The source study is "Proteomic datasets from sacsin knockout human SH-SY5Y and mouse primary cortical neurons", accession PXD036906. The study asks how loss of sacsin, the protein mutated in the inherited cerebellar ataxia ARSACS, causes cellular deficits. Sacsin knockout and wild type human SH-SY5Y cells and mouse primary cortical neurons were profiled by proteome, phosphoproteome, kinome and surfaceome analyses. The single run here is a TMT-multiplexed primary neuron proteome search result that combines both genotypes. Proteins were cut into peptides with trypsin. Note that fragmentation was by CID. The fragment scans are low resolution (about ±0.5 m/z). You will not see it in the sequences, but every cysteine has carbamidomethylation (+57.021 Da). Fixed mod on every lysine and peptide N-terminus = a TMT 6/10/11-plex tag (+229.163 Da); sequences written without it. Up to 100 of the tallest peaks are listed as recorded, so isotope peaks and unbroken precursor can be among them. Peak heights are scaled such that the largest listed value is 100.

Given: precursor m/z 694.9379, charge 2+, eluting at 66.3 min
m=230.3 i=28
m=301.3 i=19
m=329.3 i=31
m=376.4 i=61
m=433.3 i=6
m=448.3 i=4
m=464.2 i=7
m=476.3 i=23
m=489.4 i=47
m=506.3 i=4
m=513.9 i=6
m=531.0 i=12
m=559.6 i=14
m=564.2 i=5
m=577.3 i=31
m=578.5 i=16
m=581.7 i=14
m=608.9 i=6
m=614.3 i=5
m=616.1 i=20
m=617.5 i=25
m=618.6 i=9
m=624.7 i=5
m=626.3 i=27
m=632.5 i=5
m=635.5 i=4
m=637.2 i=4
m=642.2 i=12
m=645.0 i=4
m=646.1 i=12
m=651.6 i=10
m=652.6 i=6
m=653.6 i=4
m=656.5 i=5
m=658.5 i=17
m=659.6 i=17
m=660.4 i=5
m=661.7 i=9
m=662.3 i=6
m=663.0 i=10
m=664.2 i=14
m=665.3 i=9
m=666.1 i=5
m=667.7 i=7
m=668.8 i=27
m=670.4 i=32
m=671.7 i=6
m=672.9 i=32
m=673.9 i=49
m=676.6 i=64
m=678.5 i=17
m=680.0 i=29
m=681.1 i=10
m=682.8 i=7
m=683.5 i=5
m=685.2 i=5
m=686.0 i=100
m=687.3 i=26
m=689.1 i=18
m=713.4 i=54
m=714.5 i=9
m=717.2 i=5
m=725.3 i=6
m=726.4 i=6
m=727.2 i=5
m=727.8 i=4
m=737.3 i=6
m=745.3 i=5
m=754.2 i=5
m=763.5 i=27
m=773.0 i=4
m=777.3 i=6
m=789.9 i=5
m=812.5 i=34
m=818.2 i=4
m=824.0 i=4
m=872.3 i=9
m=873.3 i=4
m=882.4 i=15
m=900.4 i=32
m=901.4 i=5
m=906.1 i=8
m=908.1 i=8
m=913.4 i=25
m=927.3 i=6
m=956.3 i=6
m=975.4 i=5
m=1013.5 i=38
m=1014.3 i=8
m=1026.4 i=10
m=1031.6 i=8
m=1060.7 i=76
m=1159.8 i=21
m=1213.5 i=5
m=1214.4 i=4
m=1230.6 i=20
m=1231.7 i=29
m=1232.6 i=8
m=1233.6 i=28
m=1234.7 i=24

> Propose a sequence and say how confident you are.
VFTVSHIK (near certain, 99%)

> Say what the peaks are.
m/z 376.4: y1 +K
m/z 489.4: y2 +I
m/z 626.3: y3 +H
m/z 713.4: y4 +S
m/z 812.5: y5 +V
m/z 913.4: y6 +T
m/z 1060.7: y7 +F
m/z 531.0: y7++
m/z 329.3: b1 +V
m/z 476.3: b2 +F
m/z 577.3: b3 +T
m/z 763.5: b5 +VS
m/z 900.4: b6 +H
m/z 1013.5: b7 +I
m/z 658.5: b4-H2O
m/z 745.3: b5-H2O
m/z 882.4: b6-H2O
m/z 301.3: a1
m/z 686.0: prec-H2O++
m/z 714.5: y4 iso1
m/z 901.4: b6 iso1
m/z 1014.3: b7 iso1

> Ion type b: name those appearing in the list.
b1, b2, b3, b5, b6 and b7.

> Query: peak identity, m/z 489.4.
m/z 489.4: y2, the last 2 residues (IK), charge 1+.

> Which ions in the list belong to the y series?
y1, y2, y3, y4, y5, y6 and y7.